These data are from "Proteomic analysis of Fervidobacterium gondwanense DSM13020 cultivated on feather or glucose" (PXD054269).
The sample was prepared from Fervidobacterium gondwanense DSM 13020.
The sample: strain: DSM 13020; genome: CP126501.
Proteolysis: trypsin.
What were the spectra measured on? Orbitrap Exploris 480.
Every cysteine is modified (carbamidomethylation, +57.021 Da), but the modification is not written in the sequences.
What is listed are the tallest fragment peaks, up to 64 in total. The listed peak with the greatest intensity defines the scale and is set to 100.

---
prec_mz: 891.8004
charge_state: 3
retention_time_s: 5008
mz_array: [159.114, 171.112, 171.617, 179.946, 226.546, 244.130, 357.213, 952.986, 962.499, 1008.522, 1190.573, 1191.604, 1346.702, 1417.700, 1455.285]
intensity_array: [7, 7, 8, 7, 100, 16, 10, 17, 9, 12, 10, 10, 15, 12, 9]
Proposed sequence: SVGIVANQPNYLAGVLDIDSSDKAAR 60%; something else 40%
Neutral mass: 2672.379 Da
Labelled peaks: 962.499 is y9; 1346.702 is y13; 1417.700 is y14; 952.986 is y18^2+; 244.130 is b3; 357.213 is b4; 1008.522 is y19-NH3^2+; 159.114 is a2